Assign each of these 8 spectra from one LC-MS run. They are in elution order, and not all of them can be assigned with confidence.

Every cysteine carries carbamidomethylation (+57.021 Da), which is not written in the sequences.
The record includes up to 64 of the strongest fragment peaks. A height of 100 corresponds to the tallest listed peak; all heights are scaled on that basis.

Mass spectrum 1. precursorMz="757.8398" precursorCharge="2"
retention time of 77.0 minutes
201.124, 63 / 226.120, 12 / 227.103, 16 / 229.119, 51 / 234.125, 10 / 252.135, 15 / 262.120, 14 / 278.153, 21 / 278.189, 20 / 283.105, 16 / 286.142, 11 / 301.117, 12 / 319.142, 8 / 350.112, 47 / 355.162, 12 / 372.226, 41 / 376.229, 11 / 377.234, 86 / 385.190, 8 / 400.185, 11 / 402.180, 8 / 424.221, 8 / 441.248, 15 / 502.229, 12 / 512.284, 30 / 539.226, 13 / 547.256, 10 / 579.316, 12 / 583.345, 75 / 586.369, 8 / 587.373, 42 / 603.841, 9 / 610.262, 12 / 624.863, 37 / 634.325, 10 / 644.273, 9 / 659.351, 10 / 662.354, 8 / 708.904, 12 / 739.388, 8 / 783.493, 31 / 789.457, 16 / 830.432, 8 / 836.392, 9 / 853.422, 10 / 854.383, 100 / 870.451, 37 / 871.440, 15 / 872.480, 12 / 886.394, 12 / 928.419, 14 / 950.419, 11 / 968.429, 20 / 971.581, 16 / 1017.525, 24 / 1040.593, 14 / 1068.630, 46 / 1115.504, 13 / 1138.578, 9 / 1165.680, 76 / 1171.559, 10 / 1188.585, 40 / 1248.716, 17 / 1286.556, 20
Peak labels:
mz,ion
201.12,a(2)
229.12,b(2)
283.11,internal-EGN-H2O
286.14,b(3)
301.12,internal-EGN
319.14,internal-GNF
372.23,y(3)
400.19,b(4)
441.25,y(4)-H3PO4
512.28,y(5)-H3PO4
539.23,y(4)
547.26,b(5)
610.26,y(5)
644.27,b(6)-NH3
659.35,y(6)-H3PO4
854.38,y(7)
870.45,y(8)-H3PO4
950.42,y(8)-H2O
968.43,y(8)
1017.53,y(9)-H3PO4
1115.50,y(9)
1188.59,y(11)-H3PO4
1286.56,y(11)
Top candidate: VEGNFNPFAS[Phospho]PQK - 0.99
Modified residues: phosphorylation on S10
Chemical formula: C65H96N17O23P

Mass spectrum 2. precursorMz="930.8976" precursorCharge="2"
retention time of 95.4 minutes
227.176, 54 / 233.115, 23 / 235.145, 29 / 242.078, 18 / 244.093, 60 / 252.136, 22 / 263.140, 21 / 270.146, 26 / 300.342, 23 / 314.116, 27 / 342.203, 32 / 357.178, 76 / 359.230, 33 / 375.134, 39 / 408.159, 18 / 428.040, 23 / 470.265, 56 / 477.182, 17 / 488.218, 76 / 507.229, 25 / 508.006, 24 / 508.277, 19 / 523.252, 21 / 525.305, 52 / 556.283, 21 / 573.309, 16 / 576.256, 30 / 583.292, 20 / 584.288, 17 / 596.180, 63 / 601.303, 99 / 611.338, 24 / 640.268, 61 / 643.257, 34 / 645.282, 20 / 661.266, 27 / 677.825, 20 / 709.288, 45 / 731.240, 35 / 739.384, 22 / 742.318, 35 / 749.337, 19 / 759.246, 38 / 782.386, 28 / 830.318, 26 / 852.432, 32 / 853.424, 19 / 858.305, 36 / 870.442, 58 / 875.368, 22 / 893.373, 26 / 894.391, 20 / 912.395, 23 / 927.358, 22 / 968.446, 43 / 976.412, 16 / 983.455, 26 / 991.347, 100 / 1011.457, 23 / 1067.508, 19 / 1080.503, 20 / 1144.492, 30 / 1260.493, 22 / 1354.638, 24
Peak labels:
mz,ion
227.18,b(2)
233.12,y(2)
252.14,internal-PAT-H2O
270.15,internal-PAT
342.20,b(3)
357.18,internal-LDQ
375.13,internal-DQM
408.16,internal-PM[Oxidation]Y
470.27,b(4)
488.22,internal-LDQM
507.23,internal-PM[Oxidation]YV
573.31,a(5)
583.29,b(5)-H2O
596.18,internal-PSS[Phospho]PM[Oxidation]
601.30,b(5)
640.27,y(5)
709.29,y(6)-H3PO4
759.25,internal-PSS[Phospho]PM[Oxidation]Y
852.43,b(8)-H2O
853.42,b(8)-NH3
870.44,b(8)
893.37,y(8)-H3PO4
927.36,y(8)-CH4SO
991.35,y(8)
1260.49,y(11)
Top candidate: ILDQMPATPSS[Phospho]PM[Oxidation]YVD - 0.95
Modified residues: phosphorylation on S11 and oxidation on M13
Chemical formula: C77H122N17O30PS2

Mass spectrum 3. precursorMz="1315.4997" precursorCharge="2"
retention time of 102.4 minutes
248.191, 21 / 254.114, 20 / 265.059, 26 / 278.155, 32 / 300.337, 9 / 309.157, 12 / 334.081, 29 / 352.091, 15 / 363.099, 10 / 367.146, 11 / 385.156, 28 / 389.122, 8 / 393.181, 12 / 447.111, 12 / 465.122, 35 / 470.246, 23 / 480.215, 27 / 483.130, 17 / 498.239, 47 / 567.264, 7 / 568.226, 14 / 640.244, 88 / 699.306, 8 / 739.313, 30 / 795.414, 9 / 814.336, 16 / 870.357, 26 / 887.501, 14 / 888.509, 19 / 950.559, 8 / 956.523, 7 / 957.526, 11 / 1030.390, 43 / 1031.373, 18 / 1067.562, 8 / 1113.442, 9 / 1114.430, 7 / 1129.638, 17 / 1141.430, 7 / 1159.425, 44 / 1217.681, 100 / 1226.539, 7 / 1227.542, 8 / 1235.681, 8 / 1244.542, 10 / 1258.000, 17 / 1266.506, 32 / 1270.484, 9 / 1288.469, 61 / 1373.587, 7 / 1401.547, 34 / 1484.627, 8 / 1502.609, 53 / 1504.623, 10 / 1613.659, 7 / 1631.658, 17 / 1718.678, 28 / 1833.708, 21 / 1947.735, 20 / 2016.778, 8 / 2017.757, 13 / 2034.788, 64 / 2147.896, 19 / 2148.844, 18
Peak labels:
mz,ion
254.11,b(3)-H3PO4
265.06,b(2)
278.16,y(2)
334.08,b(3)-H2O
352.09,b(3)
363.10,internal-CSD
385.16,b(4)-H3PO4
393.18,y(3)
465.12,b(4)-H2O
480.22,y(4)
483.13,b(4)
498.24,b(5)-H3PO4
640.24,y(5)
699.31,b(7)-H3PO4
739.31,y(6)
814.34,b(8)-H3PO4
870.36,y(7)
1030.39,y(8)
1141.43,y(9)-H2O
1159.43,y(9)
1244.54,b(12)-H3PO4
1266.51,parent-H3PO4++
1288.47,y(10)
1373.59,b(13)-H3PO4
1401.55,y(11)
1502.61,y(12)
1613.66,y(13)-H2O
1631.66,y(13)
1718.68,y(14)
1833.71,y(15)
1947.74,y(16)
2016.78,y(17)-H2O
2017.76,y(17)-NH3
2034.79,y(17)
2147.90,y(18)
Top candidate: S[Phospho]PSMISNDSETLEECMVCSDMK - 0.95
Modified residues: phosphorylation on S1
Chemical formula: C99H165N26O45PS5

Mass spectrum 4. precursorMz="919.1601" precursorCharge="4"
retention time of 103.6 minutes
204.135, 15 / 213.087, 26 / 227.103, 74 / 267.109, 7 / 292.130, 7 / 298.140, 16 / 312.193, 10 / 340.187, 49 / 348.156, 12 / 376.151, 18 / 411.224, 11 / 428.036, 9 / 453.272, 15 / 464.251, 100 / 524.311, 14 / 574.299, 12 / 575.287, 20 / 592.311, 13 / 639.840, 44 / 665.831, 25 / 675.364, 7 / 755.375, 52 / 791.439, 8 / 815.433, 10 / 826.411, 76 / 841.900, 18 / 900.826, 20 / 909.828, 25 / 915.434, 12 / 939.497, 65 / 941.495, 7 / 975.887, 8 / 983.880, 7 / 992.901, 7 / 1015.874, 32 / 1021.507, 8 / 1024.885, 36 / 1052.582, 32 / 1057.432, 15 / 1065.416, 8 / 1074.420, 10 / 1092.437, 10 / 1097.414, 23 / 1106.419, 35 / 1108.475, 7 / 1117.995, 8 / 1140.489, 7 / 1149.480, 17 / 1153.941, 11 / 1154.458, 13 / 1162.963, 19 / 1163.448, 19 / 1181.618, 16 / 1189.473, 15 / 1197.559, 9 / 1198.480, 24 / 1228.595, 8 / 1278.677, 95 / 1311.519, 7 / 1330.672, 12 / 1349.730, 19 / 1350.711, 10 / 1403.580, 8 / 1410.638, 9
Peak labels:
mz,ion
204.14,y(2)
213.09,internal-PD
227.10,internal-PE
267.11,b(2)
292.13,internal-YQ
298.14,internal-APE
340.19,internal-PEI
376.15,internal-PDY
411.22,internal-IAPE
453.27,internal-PEII
464.25,y(4)
524.31,internal-PEIIA
575.29,y(5)-NH3
592.31,y(5)
639.84,y(11)++
675.36,y(12)++
755.38,y(6)
826.41,y(7)
909.83,b(15)-H2O++
939.50,y(8)
975.89,b(17)-H3PO4++
1015.87,b(17)-H2O++
1024.89,b(17)++
1052.58,y(9)
1057.43,b(18)-H3PO4++
1097.41,b(18)-H2O++
1106.42,b(18)++
1149.48,b(20)-H3PO4++
1153.94,b(19)-H2O++
1154.46,b(19)-NH3++
1162.96,b(19)++
1181.62,y(10)
1189.47,b(20)-H2O++
1198.48,b(20)++
1278.68,y(11)
1311.52,b(22)++
1349.73,y(12)
Top candidate: EHM[Oxidation]M[Oxidation]DGVTTRTFCGT[Phospho]PDYIAPEIIAYQPYGK - 0.35 or EHM[Oxidation]M[Oxidation]DGVT[Phospho]TRTFCGTPDYIAPEIIAYQPYGK - 0.20 or EHM[Oxidation]M[Oxidation]DGVTT[Phospho]RTFCGTPDYIAPEIIAYQPYGK - 0.15 or EHM[Oxidation]M[Oxidation]DGVTTRT[Phospho]FCGTPDYIAPEIIAYQPYGK - 0.15
Positional isomers that this scan does not fully resolve.

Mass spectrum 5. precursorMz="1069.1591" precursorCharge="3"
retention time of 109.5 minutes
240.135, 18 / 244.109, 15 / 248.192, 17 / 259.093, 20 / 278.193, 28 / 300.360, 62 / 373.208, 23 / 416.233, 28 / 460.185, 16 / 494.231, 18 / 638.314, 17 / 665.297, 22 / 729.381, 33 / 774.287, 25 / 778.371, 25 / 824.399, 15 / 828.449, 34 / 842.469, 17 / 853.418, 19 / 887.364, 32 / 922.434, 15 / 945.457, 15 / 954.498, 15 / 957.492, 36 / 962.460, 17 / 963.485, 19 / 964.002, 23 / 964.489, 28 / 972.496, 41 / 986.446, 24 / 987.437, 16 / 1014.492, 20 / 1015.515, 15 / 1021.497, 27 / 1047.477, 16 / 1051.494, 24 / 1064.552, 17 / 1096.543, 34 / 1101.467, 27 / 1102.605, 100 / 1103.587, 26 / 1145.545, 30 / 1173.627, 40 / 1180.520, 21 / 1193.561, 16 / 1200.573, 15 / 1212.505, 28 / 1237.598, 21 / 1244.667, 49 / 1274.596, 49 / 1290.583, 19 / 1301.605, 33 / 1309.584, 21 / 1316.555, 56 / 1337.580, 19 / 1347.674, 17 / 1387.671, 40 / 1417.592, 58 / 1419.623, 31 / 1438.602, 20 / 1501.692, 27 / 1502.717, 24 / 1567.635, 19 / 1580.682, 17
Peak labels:
mz,ion
240.14,b(2)-H2O
373.21,y(3)
729.38,b(7)
774.29,y(6)
828.45,b(8)
887.36,y(7)
922.43,y(8)-CH4SO
945.46,b(18)++
957.49,b(9)
1014.49,b(10)
1047.48,y(19)-H3PO4++
1101.47,y(9)
1145.55,b(11)
1180.52,y(21)-H2O++
1212.51,y(10)-NH3
1274.60,b(12)
1316.56,y(11)
1337.58,y(24)-NH3++
1387.67,b(13)
1417.59,y(12)
1501.69,b(14)
Top candidate: KEGISDVVEGMELNSSITSQDVLM[Oxidation]SS[Phospho]PEK - 0.80 or KEGISDVVEGMELNSSITSQDVLM[Oxidation]S[Phospho]SPEK - 0.15
Positional isomers that this scan does not fully resolve.

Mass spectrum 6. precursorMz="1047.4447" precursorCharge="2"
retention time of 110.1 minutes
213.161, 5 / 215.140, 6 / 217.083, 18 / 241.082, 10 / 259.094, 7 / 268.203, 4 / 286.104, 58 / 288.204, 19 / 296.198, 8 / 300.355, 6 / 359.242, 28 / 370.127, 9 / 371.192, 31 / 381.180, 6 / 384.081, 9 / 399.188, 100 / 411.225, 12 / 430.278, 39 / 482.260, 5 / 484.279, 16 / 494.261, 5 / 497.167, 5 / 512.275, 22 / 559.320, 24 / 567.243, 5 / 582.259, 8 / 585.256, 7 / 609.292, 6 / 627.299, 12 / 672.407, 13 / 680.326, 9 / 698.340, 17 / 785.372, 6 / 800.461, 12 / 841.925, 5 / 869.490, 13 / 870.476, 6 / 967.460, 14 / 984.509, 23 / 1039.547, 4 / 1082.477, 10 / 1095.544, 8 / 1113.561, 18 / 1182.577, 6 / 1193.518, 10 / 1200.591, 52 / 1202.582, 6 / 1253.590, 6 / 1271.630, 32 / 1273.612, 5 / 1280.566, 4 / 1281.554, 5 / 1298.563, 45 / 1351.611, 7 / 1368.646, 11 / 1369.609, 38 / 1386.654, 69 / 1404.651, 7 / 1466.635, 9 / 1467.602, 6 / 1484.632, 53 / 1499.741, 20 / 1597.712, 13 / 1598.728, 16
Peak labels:
mz,ion
217.08,b(2)
286.10,b(3)-H3PO4
288.20,y(2)
359.24,y(3)
371.19,internal-QLE
384.08,b(3)
399.19,b(4)-H3PO4
430.28,y(4)
497.17,b(4)
512.28,b(5)-H3PO4
559.32,y(5)
627.30,b(6)-H3PO4
672.41,y(6)
698.34,b(7)-H3PO4
785.37,b(8)-H3PO4
800.46,y(7)
869.49,y(8)-H3PO4
967.46,y(8)
984.51,y(9)-H3PO4
1082.48,y(9)
1113.56,y(10)-H3PO4
1193.52,y(10)-H2O
1200.59,y(11)-H3PO4
1271.63,y(12)-H3PO4
1280.57,y(11)-H2O
1281.55,y(11)-NH3
1298.56,y(11)
1369.61,y(12)
1386.65,y(13)-H3PO4
1466.64,y(13)-H2O
1467.60,y(13)-NH3
1484.63,y(13)
1499.74,y(14)-H3PO4
1597.71,y(14)
1598.73,y(14) isotope
Top candidate: SES[Phospho]LIDASEDS[Phospho]QLEAAIR - 0.98
Modified residues: phosphorylation on S3 and phosphorylation on S11
Chemical formula: C79H134N22O40P2

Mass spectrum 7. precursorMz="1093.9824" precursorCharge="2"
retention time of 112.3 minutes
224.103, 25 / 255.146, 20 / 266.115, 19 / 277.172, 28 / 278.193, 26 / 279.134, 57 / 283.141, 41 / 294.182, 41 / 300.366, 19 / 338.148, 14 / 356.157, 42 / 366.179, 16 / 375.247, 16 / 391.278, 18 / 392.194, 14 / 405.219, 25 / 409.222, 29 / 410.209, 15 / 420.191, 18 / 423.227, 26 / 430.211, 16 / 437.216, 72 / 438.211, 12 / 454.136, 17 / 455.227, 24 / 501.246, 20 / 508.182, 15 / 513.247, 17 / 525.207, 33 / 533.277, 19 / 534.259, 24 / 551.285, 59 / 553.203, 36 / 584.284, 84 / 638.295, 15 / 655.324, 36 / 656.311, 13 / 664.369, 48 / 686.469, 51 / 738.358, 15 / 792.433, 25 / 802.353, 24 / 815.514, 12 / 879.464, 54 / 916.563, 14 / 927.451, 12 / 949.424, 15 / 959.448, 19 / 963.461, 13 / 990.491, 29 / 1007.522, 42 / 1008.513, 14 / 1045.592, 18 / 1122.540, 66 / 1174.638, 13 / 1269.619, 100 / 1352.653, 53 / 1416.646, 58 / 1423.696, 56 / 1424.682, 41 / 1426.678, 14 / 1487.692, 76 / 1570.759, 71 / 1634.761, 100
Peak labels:
mz,ion
294.18,y(2)
356.16,b(4)-H3PO4
405.22,y(3)-H2O
423.23,y(3)
454.14,b(4)
455.23,b(5)-H3PO4
525.21,a(5)
533.28,y(4)-H2O
534.26,y(4)-NH3
551.29,y(4)
553.20,b(5)
664.37,y(5)
792.43,y(6)
879.46,y(7)
990.49,y(8)-NH3
1007.52,y(8)
1122.54,y(9)
1269.62,y(10)
1352.65,y(11)-CH4SO
1416.65,y(11)
1423.70,y(12)-CH4SO
1487.69,y(12)
1570.76,y(13)-CH4SO
1634.76,y(13)
Top candidate: ATS[Phospho]NVFAM[Oxidation]FDQSQIQEFK - 0.55 or AT[Phospho]SNVFAM[Oxidation]FDQSQIQEFK - 0.40
Positional isomers that this scan does not fully resolve.

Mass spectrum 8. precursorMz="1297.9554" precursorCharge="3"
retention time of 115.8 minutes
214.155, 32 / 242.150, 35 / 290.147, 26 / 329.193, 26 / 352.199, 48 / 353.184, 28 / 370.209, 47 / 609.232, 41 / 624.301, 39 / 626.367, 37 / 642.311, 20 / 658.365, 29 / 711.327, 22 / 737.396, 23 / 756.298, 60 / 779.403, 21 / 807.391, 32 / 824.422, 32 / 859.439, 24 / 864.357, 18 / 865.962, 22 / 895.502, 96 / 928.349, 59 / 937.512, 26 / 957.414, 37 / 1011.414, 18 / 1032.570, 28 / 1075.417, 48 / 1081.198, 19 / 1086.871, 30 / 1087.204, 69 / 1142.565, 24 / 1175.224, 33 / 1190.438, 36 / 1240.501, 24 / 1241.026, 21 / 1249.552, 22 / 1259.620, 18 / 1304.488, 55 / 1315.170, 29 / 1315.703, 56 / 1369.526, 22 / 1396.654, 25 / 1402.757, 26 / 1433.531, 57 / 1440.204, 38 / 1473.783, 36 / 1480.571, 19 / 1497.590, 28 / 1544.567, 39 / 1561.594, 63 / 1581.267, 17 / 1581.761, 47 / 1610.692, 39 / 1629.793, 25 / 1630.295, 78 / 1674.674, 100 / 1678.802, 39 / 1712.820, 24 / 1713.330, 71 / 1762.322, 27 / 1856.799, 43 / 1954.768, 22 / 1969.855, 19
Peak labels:
mz,ion
214.16,a(2)
242.15,b(2)
329.19,y(3)
352.20,b(3)-H2O
353.18,b(3)-NH3
370.21,b(3)
626.37,y(6)
658.37,y(13)++
737.40,y(15)++
865.96,y(18)++
895.50,y(9)
1032.57,y(10)
1315.70,y(13)
1402.76,y(14)
1473.78,y(15)
1581.27,y(29)++
1581.76,y(29)++ isotope
1629.79,y(30)++
1630.30,y(30)++ isotope
1712.82,y(32)-H3PO4++
1713.33,y(32)-H3PO4++ isotope
Top candidate: QIQPS[Phospho]PPWSYDQSYQYLGSIASPSVHPATPISPGR - 0.80 or other - 0.20

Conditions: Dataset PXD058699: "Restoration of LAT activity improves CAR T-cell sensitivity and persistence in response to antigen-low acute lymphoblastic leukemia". Sample from Homo sapiens. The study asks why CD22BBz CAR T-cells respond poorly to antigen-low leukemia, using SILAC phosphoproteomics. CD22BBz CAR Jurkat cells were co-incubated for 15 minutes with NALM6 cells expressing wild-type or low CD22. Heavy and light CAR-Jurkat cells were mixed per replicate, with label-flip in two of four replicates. Experimental condition: strain: Jurkat (CD22BBz CAR clone) co-incubated with NALM6; material: cells; time: 15 min co-incubation; extract: phosphopeptides (TiO2 and Fe-NTA enrichment); fraction: high pH fraction 11. Cleaved with trypsin. Mass spectrometer: Q Exactive HF-X. Fragmentation method: HCD.